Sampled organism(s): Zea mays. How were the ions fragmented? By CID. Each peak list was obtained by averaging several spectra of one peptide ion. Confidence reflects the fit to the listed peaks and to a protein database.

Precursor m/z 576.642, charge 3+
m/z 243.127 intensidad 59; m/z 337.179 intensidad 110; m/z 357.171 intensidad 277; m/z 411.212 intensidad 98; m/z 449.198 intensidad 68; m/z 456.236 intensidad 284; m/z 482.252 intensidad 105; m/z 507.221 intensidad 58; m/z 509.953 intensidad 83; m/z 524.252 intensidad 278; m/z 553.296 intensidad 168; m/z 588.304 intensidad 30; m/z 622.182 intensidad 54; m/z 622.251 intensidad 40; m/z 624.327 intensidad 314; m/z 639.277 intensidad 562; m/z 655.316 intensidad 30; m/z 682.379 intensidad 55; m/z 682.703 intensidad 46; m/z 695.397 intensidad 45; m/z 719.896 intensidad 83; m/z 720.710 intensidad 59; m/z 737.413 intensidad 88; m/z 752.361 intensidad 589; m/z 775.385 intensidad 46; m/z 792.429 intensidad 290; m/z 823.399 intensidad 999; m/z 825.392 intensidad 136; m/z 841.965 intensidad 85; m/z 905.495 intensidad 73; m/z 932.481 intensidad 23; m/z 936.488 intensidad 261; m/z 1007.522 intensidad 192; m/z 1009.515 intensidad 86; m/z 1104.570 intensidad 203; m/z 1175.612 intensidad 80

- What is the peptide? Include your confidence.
  IENVPAPAIAIDYWR (0.99)

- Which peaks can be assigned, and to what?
  y6: 823.399
y5: 752.361
y4: 639.277
b6: 624.327
b8: 792.429
b4: 456.236
y3: 524.252
b3: 357.171
y7: 936.488
y9: 1104.570
y8: 1007.522
b5: 553.296
internal-PAPA: 337.179
y10: 1175.612
b9: 905.495
b2: 243.127
y3-NH3: 507.221
b8-NH3: 775.385
y4-NH3: 622.251
y10(2+): 588.304

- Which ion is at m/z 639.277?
  The identity of the m/z 639.277 peak is y4: the last 4 residues (DYWR), charge 1+.

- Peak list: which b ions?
  b2, b3, b4, b5, b6, b8 and b9.

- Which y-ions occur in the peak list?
  y3, y4, y5, y6, y7, y8, y9 and y10.

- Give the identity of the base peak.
  m/z 823.399 is due to y6, that is, the last 6 residues (AIDYWR), charge 1+.